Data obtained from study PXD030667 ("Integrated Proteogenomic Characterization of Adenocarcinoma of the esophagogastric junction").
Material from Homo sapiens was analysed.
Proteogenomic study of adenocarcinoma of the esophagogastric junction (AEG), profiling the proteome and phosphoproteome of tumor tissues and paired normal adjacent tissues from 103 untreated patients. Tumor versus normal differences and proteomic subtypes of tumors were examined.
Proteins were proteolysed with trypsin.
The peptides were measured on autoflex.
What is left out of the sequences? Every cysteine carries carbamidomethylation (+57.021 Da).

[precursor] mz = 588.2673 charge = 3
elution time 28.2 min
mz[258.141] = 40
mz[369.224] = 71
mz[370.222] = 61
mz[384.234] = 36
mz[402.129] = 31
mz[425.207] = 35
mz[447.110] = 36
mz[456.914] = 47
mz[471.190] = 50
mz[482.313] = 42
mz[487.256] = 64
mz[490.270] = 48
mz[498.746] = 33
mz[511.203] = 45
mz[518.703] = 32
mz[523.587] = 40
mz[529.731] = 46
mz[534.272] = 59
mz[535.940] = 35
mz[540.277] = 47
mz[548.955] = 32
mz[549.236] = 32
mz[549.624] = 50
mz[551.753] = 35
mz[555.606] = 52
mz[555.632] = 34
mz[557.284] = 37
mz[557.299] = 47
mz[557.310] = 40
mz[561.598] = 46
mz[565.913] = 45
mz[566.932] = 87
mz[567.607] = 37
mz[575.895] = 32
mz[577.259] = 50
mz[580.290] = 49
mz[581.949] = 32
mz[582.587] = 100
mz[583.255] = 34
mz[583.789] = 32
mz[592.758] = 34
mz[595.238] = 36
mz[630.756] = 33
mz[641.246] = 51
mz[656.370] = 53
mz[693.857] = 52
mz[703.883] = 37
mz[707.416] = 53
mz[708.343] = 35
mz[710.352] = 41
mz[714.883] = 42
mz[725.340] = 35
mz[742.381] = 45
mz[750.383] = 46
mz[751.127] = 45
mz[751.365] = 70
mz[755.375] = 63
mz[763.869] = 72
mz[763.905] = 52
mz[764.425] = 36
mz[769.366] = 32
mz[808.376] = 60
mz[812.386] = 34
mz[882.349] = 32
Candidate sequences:
1. M(ox)DDNLRQS(ph)PQLPPR (90%)
Mods: oxidation on M1 and phosphorylation on S8
Elemental formula: C69H116N23O27PS
Precursor mass error: -3.9 ppm
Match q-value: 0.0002
Species: Homo sapiens
Measured neutral mass: 1761.780 Da
Order taken from the database: D2-S8, P9-Q10, P12-R14
Assigned peaks: 369.224 y3 | 482.313 y4 | 555.606 p-H3PO4+++ | 566.932 p-CH4SO+++ | 582.587 p-NH3+++ | 641.246 b10++ | 707.416 y6 | 808.376 y13++